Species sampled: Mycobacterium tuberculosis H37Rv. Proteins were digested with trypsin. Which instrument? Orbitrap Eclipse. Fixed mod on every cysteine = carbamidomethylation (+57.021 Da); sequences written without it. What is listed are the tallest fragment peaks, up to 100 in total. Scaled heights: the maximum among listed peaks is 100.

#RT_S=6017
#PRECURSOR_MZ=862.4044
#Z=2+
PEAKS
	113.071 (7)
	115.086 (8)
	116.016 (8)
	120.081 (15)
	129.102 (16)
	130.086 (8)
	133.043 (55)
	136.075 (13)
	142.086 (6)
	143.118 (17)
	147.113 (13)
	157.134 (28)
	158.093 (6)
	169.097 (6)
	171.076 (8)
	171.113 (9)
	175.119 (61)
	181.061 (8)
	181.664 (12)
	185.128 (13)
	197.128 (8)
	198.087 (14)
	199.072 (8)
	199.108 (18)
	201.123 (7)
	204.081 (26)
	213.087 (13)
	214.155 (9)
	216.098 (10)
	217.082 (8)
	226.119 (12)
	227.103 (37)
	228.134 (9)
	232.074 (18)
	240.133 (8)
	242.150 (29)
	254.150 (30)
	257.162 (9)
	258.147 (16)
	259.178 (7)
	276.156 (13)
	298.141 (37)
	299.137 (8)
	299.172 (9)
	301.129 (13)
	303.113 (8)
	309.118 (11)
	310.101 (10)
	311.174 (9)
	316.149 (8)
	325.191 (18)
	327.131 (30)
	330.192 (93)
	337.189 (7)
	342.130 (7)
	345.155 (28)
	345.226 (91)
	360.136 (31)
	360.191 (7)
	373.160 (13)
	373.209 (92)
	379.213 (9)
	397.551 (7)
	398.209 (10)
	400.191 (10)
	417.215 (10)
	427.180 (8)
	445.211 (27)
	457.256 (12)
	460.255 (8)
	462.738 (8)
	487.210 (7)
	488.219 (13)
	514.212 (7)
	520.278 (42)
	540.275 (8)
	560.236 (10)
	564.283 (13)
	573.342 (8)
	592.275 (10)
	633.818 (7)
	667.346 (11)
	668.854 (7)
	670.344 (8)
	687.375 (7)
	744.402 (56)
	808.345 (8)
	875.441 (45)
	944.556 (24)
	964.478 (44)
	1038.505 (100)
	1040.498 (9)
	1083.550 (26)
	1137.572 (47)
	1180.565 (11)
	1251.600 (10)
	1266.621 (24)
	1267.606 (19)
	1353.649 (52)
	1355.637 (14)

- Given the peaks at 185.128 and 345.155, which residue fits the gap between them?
  The separation is 160.027, consistent with cysteine (C) with carbamidomethylation at residue mass 160.031.

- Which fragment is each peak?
  y_1 147.11 | y_2 276.16 | y_3 373.21 | y_4 520.28 | y_5 667.35 | y_8 964.48 | b_2 185.13 | b_3 345.16 | y_1-H2O 129.10 | y_1-NH3 130.09 | y_2-H2O 258.15 | a_2 157.13 | imm. F 120.08 | imm. C(cam) 133.04

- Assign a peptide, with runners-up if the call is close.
  ALCAQTDPEAFFPEK (0.99)
Likely also present: AGIQSEVYMGNLDAVR/2 at m/z 861.93, with y_1 175.12 | b_3 242.15 | y_3 345.23 | y_4 460.26 | y_6 687.38 | y_7 744.40 | y_8 875.44 | y_9 1038.51 | y_10 1137.57 | y_11 1266.62 | y_12 1353.65